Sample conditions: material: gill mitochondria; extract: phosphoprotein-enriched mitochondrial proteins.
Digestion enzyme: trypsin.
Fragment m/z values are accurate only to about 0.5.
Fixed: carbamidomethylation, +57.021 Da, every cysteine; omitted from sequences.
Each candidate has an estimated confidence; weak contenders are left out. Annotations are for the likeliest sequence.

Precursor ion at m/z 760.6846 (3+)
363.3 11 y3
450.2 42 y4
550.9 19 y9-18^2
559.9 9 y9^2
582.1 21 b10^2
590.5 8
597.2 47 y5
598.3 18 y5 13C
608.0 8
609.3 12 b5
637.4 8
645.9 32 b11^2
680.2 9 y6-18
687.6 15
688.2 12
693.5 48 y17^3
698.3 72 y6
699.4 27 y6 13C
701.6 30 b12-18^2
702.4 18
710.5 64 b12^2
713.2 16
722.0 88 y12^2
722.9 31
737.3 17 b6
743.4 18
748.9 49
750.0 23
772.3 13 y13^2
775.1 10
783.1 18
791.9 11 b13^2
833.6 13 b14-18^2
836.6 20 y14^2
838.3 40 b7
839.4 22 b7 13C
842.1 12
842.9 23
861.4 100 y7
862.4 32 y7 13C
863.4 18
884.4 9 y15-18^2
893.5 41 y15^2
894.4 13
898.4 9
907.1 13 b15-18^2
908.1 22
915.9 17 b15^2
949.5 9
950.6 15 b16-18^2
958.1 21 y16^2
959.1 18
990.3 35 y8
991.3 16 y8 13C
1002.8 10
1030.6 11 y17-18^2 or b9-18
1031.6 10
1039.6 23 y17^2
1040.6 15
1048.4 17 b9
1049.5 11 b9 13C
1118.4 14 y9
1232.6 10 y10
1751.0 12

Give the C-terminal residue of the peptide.
Arginine, i.e. R.

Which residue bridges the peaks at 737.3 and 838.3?
Peak-to-peak difference 101.0; matches threonine (T), residue mass 101.0.

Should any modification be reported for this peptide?
Nope.

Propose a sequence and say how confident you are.
SDYENKTPLNQEYTFSSTR 0.99

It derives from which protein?
Uncharacterized protein (CGI_10004918, K1QRY9), residues 95 to 113 (not unique: other genes encoding it, 2).

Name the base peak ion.
The annotation at m/z 861.4 is y7, which stands for the last 7 residues (YTFSSTR), charge 1+.

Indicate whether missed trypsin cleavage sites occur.
1; cleavage was missed after K6.